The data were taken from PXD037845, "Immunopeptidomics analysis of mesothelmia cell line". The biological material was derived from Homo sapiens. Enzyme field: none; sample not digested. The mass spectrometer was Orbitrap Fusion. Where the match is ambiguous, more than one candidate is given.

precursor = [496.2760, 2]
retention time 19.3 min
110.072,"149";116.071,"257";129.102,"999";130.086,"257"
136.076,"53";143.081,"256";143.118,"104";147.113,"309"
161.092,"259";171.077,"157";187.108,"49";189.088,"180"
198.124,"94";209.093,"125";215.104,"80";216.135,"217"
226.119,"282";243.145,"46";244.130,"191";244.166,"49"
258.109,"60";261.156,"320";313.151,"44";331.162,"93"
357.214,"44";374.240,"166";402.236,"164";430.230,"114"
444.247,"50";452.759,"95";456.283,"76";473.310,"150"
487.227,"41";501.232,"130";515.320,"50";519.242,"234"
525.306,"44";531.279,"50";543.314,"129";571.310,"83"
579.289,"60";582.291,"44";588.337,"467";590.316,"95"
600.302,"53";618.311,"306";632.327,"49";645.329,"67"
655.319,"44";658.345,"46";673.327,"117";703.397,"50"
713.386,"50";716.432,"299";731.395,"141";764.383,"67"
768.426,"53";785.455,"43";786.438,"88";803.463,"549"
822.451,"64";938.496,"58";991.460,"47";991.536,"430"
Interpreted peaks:
y1+: 147.113
y2+: 261.156
y3+: 374.240
y4+: 473.310
y5+: 588.337
y6+: 716.432
y7+: 803.463
y7++: 402.236
y8++: 452.759
b2+: 189.088
b5+: 519.242
b6+: 618.311
b7+: 731.395
y1-H2O+: 129.102
y1-NH3+: 130.086
y2-H2O+: 243.145
y2-NH3+: 244.130
y3-NH3+: 357.214
y4-NH3+: 456.283
y5-NH3+: 571.310
y7-H2O+: 785.455
y7-NH3+: 786.438
y8-NH3++: 444.247
b2-H2O+: 171.077
b3-H2O+: 258.109
b5-H2O+: 501.232
b6-H2O+: 600.302
b7-H2O+: 713.386
a2+: 161.092
a6+: 590.316
a7+: 703.397
internal DV-CO: 187.108
internal SK-H2O: 198.124
internal DV: 215.104
internal SK: 216.135
internal SKD-H2O: 313.151
internal SKD: 331.162
internal SKDV: 430.230
Sequence: STSKDVLNK [almost certain]
Error: +2.9 ppm
Explained intensity: 71%
Bonds covered: 8 of 8
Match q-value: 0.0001
Observed mass: 990.537 Da
Order not fixed by the main ion series: none